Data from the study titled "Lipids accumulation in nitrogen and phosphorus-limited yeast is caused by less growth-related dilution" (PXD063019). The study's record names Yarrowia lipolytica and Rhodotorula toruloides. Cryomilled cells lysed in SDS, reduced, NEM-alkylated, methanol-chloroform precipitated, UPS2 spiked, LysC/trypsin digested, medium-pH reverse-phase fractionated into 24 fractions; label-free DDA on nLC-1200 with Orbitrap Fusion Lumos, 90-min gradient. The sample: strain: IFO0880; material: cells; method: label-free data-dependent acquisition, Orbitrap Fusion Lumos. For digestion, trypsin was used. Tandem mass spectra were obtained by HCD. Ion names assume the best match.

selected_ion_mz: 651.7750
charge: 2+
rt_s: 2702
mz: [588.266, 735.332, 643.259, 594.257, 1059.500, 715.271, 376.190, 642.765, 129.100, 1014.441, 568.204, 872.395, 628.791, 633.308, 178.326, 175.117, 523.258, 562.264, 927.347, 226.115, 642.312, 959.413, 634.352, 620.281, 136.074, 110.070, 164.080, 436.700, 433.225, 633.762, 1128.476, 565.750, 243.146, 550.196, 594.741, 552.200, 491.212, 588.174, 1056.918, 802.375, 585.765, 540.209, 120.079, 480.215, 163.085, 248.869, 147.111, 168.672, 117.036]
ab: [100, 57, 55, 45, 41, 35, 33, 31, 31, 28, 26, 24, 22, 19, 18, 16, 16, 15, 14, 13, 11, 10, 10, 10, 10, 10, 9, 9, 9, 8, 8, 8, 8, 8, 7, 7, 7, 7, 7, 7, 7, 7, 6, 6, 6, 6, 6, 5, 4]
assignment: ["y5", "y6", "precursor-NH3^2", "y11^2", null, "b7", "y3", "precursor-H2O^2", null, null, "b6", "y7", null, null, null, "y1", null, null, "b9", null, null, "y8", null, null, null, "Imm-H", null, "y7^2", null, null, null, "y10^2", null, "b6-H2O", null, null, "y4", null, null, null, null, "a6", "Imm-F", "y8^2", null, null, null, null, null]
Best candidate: DGGNSHFPDSNR
Chance of being right: 99%
Modified residues: none | Precursor error: -2.3 ppm | Matched intensity: 59% | Bond coverage: 9 of 11 | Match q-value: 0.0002 | Cleavage: one end was not made by the enzyme | Order not fixed by the main ion series: G3-N4, S10-N11